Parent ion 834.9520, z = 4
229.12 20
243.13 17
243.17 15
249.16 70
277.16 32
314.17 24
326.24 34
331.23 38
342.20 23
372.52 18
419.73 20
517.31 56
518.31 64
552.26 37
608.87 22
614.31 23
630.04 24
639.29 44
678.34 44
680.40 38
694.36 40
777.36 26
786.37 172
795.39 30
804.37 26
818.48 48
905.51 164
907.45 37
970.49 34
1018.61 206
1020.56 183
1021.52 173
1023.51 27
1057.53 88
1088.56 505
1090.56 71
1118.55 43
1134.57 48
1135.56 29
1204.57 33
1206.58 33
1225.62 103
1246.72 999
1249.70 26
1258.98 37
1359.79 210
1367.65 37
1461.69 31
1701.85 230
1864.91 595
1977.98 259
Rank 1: LIVLNHQSLLDIIYLEAYHPSNIC(cam)WIAK
Confidence in the match: 90%
Lower-ranked matches: nothing close
Monoisotopic mass: 3335.7740 Da
Intensity explained: 74%
Bond coverage: 12 of 27
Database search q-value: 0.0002
Protein match: 1-acyl-sn-glycerol-3-phosphate acyltransferase (plsC, Q9ZJN8)
Protein's organism: Helicobacter pylori
Observed mass: 3335.779 Da
Identified fragments: 331.23 -> y3; 517.31 -> y4; 1088.56 -> y9; 1225.62 -> y10; 1701.85 -> y14; 1864.91 -> y15; 1977.98 -> y16; 326.24 -> b3; 818.48 -> b7; 905.51 -> b8; 1018.61 -> b9; 1246.72 -> b11; 1359.79 -> b12; 680.40 -> b12 2+; 786.37 -> y13-NH3 2+; 229.12 -> int. LD; 243.13 -> int. LE; 249.16 -> int. IY-CO; 277.16 -> int. IY; 314.17 -> int. LEA; 342.20 -> int. LLD

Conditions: Sample details: organism: Helicobacter pylori. Peptides were generated by digestion with trypsin.